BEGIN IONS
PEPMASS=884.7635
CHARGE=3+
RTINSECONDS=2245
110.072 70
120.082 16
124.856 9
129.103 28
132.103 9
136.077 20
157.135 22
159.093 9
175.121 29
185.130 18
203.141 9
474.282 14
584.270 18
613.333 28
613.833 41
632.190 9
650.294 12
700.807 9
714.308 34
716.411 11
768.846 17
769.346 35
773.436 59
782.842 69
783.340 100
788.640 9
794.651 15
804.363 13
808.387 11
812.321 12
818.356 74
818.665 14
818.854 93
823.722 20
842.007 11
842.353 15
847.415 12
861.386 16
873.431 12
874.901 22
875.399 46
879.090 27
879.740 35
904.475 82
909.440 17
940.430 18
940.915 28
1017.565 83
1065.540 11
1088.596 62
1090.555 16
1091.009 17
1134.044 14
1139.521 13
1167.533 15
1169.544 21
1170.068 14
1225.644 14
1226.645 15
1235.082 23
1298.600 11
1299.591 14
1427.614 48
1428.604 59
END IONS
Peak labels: H immonium = 110.072; a2 = 157.135; W immonium = 159.093; y1 = 175.121; b2 = 185.130; y3 = 474.282; b10++ = 584.270; y10++ = 613.333; y10++ 13C = 613.833; b12++ = 714.308; y5 = 716.411; y6 = 773.436; b13++ = 782.842; b13++ 13C = 783.340; b14++ = 818.356; b14++ 13C = 818.854; b15++ = 874.901; prec-NH3+++ = 879.090; y7 = 904.475; b8 = 909.440; b16++ = 940.430; y8 = 1017.565; y9 = 1088.596; b10 = 1167.533; y10 = 1225.644; y10 13C = 1226.645; b12 = 1427.614
Candidate peptides:
#1 AIMAHNRDEEMEHAIMGLEWLR (secure, 99%)
Matched intensity: 62%
Backbone bonds with an ion: 11 of 21
Precursor neutral mass: 2651.269 Da
Order not fixed by the main ion series: A1-I2, M3-D8, M11-E12, L18-E19, W20-L21

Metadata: Sample conditions: material: cells; genotype: wild type; treatment: electron donor: methanol; dose: 20 mM; medium: sulfate basal medium with cobalt and vitamin B12; time: mid-exponential phase. Cleaved with trypsin. The instrument in this experiment was Orbitrap Exploris 480; ions were fragmented by HCD.